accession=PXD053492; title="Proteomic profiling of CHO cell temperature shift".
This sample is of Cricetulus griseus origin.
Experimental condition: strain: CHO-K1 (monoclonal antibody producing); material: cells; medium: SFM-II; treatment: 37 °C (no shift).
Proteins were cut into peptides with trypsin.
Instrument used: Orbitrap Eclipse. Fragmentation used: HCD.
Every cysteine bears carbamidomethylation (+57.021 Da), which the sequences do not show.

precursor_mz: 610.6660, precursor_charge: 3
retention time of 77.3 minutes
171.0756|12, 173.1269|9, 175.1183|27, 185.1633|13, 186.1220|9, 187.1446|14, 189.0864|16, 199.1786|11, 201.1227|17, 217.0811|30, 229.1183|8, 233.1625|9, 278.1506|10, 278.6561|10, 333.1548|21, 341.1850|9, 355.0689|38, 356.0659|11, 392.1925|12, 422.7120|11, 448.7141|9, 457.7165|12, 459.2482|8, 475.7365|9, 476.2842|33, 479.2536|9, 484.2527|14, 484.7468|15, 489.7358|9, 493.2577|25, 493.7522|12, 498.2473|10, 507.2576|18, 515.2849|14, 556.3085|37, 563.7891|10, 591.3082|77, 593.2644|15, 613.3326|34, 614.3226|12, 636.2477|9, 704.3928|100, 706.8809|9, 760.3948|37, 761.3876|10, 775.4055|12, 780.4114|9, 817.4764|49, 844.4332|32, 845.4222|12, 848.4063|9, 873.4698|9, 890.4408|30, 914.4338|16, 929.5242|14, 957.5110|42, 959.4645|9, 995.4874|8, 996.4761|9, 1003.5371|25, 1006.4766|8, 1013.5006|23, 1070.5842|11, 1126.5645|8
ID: GTTRPAPYIIFGPPGTGK
Probability correct: 0.90
Modified residues: none; Calculated mass: 1828.9836 Da; Precursor error: -4.0 ppm; Neutral mass: 1828.976 Da
What each peak is:
y2-H2O 186.1220
y6++ 278.6561
b7++ 341.1850
b8++ 422.7120
y5 459.2482
b9++ 479.2536
y6 556.3085
y7 613.3326
y8 760.3948
b8 844.4332
y9 873.4698
b9 957.5110
b10 1070.5842
Likely also present: EKIHEYNVLLDTLSR (3+, m/z 610.66): y1 175.1183, y5 591.3082, y6 704.3928, y7 817.4764, b7 914.4338, b8 1013.5006